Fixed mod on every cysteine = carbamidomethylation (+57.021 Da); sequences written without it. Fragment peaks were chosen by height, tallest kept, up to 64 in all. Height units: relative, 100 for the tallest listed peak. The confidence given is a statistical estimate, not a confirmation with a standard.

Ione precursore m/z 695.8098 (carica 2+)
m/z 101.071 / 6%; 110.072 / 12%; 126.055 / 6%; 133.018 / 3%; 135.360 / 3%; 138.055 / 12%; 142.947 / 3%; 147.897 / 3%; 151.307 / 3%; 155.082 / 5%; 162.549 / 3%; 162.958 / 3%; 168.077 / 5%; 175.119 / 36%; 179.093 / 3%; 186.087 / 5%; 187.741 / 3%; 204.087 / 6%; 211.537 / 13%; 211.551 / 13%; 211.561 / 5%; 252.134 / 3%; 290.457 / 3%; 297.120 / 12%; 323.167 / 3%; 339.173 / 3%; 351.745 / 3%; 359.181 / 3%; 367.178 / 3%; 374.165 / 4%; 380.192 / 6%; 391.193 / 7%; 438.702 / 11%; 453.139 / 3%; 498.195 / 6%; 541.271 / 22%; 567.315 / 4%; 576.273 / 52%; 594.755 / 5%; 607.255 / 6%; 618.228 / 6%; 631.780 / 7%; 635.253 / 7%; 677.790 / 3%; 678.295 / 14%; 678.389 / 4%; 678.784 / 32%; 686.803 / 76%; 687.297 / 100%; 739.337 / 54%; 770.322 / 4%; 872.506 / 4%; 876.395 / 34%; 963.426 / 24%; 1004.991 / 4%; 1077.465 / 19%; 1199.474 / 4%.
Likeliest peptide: QGQNSHYGQTDR 0.99
Molecular formula: C55H83N21O22
Theoretical neutral mass: 1389.6022 Da
Error: +2.1 ppm
Backbone bonds with an ion: 9 of 11
Protein: Repetin (RPTN, Q6XPR3)
Position in protein: 445-456
Species: Homo sapiens
Observed mass: 1389.605 Da
Residues the ladder does not order: G8-Q9, T10-D11
Peak labels: a1 (101.071), Imm-H (110.072), b2-H2O (168.077), y1 (175.119), b2 (186.087), b3-NH3 (297.120), y3-NH3 (374.165), y3 (391.193), y7 2+ (438.702), b5-NH3 (498.195), y5 (576.273), y10-NH3 2+ (594.755), y11 2+ (631.780), b6-NH3 (635.253), parent-H2O 2+ (686.803), parent-NH3 2+ (687.297), y6 (739.337), y7 (876.395), y8 (963.426), y9 (1077.465), b11-NH3 (1199.474)

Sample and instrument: The sample comes from Homo sapiens. Recorded for this sample: material: stimulated saliva; extract: LysC and trypsin digest; method: nano-LC C18 reversed phase, Q Exactive HF, top12 DDA HCD. The protein sample was treated with trypsin for digestion. Fragmented using HCD.